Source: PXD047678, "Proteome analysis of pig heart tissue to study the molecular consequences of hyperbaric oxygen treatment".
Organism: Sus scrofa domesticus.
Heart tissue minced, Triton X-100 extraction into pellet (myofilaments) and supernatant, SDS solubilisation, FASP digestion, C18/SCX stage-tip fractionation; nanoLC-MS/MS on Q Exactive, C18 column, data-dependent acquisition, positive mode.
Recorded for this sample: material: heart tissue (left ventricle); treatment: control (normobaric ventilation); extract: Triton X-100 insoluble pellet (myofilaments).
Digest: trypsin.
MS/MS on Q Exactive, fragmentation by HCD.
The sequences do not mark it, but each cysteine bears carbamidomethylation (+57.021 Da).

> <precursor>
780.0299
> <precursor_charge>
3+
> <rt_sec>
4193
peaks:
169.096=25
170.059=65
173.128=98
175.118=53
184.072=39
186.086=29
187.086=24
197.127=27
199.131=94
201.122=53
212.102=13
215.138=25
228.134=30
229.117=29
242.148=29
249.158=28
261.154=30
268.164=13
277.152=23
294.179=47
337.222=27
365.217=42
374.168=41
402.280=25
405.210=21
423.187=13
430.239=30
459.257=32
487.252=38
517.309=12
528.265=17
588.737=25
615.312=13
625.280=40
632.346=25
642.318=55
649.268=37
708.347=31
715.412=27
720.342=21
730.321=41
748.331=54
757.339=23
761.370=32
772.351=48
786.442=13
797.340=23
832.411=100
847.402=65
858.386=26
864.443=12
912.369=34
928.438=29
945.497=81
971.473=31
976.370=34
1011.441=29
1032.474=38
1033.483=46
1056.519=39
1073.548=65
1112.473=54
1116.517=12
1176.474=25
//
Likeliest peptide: QQHGNTVVGQITVDMM[Oxidation]YGGMR (30%); alternatively QQHGNTVVGQITVDM[Oxidation]MYGGMR (25%); alternatively none of these (45%)
Neutral mass: 2337.068 Da
Matched peaks (first sequence): 175.118 y1; 588.737 y10²⁺; 649.268 b6-NH3; 748.331 b7-NH3; 797.340 y7-CH4SO; 847.402 b8-NH3; 864.443 b8; 912.369 y8-CH4SO; 976.370 y8; 1032.474 b10-NH3; 1033.483 b10-NH3 isotope; 1112.473 y10-CH4SO; 1176.474 y10
Apparently also in the isolation window: LYTLVLTDPDAPSR, charge 2, m/z 780.92; its peaks: 277.152 b2; 430.239 y4; 642.318 y6; 757.339 y7; 858.386 y8; 971.473 y9